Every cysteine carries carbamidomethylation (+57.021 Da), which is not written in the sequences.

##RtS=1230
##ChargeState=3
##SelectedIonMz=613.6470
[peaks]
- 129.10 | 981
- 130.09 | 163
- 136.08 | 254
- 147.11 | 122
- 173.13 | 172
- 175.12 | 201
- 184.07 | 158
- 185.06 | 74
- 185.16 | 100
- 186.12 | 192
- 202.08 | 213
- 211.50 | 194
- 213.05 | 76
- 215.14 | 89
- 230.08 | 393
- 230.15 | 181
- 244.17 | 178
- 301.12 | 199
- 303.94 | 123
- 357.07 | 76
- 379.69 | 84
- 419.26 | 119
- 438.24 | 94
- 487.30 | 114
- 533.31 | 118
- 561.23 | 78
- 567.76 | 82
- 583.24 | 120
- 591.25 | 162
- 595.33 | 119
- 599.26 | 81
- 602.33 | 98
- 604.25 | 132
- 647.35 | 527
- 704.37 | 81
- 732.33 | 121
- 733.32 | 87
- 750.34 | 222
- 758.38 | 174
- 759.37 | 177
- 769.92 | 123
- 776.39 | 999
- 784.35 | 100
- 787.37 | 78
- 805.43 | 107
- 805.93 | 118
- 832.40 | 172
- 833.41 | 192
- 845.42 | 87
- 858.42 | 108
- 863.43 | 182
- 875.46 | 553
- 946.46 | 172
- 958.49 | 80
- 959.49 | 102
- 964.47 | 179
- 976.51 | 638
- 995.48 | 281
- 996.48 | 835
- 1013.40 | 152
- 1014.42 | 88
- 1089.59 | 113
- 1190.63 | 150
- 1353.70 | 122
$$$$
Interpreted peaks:
ion	m/z
y7	776.39
y1-H2O	129.10
y9	976.51
y8	875.46
y6	647.35
b2	230.08
immonium Y	136.08
b7	750.34
a2	202.08
b3	301.12
internal GK	186.12
b8	863.43
b9	964.47
y7-NH3	759.37
y7-H2O	758.38
b9-H2O	946.46
y1-NH3	130.09
y11	1190.63
y14 2+	769.92
y1	147.11
y12	1353.70
b7-H2O	732.33
y4	419.26
y5	533.31
y15 2+ 13C	805.93
y10	1089.59
y8-NH3	858.42
y15 2+	805.43
y9-NH3	959.49
y8 2+	438.24
internal TL	215.14
b8-H2O	845.42
b7-NH3	733.32
y7-H2O 2+	379.69
y9-H2O	958.49
b2-NH3	213.05
First choice: NDAGKYTLTVENNSGKK, secure
PTMs: none | Calculated monoisotopic mass: 1837.9170 Da | Precursor mass error: +1.2 ppm | Share of listed intensity explained: 65% | Bond coverage: 12 of 16 | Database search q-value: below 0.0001 | Protein's organism: Mus musculus | Order not shown by the fragments: N1-D2, G4-K5, S14-K16

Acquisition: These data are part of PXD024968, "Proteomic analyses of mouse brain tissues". Organism of origin: Mus musculus. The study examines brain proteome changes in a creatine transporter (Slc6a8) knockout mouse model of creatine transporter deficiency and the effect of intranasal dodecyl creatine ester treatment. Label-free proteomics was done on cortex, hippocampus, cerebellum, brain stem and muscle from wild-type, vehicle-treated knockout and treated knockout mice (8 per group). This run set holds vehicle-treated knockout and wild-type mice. Proteolytic enzyme: trypsin. Instrument: Q Exactive HF (fragmentation by HCD).